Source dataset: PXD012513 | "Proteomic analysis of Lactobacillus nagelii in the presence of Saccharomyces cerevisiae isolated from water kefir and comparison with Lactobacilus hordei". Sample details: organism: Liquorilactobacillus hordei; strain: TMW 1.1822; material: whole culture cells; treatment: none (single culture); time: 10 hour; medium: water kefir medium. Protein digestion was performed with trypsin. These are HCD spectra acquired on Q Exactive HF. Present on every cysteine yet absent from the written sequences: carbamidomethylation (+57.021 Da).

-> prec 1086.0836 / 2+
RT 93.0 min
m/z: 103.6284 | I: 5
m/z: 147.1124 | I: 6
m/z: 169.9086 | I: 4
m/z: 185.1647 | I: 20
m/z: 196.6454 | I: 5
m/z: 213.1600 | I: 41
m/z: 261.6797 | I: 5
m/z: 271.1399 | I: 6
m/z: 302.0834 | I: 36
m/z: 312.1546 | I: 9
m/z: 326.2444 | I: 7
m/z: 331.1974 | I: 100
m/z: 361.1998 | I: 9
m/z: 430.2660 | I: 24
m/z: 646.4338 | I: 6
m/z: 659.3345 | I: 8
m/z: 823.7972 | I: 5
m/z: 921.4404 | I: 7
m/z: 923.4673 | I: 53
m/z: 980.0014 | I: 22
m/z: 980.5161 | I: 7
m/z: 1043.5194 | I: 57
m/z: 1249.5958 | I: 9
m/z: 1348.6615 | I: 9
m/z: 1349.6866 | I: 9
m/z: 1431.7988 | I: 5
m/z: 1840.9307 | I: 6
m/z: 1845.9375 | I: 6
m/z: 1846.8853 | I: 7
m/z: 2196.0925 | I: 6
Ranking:
1. LVLPVDSVVAEKFDNDVPSK: 90%
Modified residues: none
Precursor error: +0.2 ppm
Matched intensity: 64%
Backbone bonds with an ion: 9 of 19
Precursor neutral mass: 2170.153 Da
Peak assignments:
y1: 147.1124
a2: 185.1647
b2: 213.1600
int(PVD): 312.1546
b3: 326.2444
y3: 331.1974
y4: 430.2660
y6: 659.3345
y8: 921.4404
y17^2: 923.4673
y18^2: 980.0014
y11: 1249.5958
y12: 1348.6615
y17: 1845.9375